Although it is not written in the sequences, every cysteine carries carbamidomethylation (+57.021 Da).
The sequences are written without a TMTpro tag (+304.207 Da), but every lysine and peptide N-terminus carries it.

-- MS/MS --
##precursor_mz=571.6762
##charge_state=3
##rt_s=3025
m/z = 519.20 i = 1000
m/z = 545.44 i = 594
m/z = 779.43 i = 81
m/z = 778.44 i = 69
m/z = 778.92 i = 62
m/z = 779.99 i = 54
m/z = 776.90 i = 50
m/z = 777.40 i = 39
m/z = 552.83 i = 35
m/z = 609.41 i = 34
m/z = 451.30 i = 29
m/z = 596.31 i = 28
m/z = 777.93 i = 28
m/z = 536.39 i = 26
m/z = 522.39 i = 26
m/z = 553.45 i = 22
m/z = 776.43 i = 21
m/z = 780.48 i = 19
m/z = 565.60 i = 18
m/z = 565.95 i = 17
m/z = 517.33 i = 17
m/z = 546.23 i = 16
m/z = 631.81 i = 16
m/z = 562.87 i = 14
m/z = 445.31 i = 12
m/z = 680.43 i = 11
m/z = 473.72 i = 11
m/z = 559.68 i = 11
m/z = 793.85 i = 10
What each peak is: [(519.20, "y(8)++"), (552.83, "b(8)++"), (609.41, "y(3)+"), (451.30, "y(1)+"), (596.31, "b(9)++"), (522.39, "y(2)+"), (776.43, "b(4)+")]
Peptide candidates:
* RDTVLGSASAK: 0.99
Elemental formula: C61[13C]14H131N17[15N]4O23
Monoisotopic mass: 1712.0078 Da
Share of listed intensity explained: 49%
Bonds covered: 5 of 10
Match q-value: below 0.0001
Taxon: Streptomyces formicae
Measured neutral mass: 1712.007 Da
Residues the ladder does not order: R1-T3, L5-A8

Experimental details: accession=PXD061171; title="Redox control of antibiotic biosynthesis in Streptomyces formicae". Sample: Streptomyces formicae. Proteolysis was carried out with trypsin. MS2 spectra: CID, acquired on Orbitrap Eclipse. Low-resolution MS/MS; allow 0.5 m/z on fragment masses.